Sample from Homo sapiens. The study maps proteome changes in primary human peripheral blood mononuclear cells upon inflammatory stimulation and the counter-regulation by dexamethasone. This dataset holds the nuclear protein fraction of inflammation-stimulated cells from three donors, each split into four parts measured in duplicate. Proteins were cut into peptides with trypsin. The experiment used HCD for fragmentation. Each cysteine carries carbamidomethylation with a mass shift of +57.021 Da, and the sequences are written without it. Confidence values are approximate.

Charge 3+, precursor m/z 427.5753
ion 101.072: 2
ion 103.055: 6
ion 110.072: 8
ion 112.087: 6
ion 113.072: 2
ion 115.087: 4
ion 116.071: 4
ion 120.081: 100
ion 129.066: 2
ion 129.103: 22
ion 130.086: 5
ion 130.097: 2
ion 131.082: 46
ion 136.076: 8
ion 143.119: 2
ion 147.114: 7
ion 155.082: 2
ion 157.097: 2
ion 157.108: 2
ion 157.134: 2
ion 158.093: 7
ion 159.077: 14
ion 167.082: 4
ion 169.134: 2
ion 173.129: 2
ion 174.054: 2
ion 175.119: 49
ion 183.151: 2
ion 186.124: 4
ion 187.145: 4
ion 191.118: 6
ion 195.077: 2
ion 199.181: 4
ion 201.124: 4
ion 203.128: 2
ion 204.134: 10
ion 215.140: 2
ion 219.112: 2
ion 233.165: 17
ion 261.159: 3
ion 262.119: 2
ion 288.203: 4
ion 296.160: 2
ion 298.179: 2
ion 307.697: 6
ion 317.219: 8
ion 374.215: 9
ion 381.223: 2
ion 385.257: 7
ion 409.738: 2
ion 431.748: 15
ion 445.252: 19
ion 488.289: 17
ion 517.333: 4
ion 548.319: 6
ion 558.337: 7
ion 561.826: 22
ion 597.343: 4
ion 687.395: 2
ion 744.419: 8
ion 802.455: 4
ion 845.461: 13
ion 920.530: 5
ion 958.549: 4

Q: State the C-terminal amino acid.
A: The residue is arginine (R).

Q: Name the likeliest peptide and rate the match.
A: SAFLTGRYPIR
P(correct): 0.99

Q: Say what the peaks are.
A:
y1 175.119
y2 288.203
y3 385.257
y4 548.319
y6^2+ 381.223
y7^2+ 431.748
y8^2+ 488.289
y9^2+ 561.826
y10^2+ 597.343
b2 159.077
y1-H2O 157.108
y1-NH3 158.093
y5-NH3 687.395
y6-NH3 744.419
y7-NH3 845.461
y8-NH3 958.549
a2 131.082
int(LT-CO) 187.145
int(AF-CO) 191.118
int(LT) 215.140
int(AF) 219.112
int(FL-CO) 233.165
int(FL) 261.159
immonium R-NH3 112.087
immonium F 120.081
immonium Y 136.076

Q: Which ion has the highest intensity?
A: m/z 120.081 is labelled immonium F, which refers to the immonium ion of phenylalanine.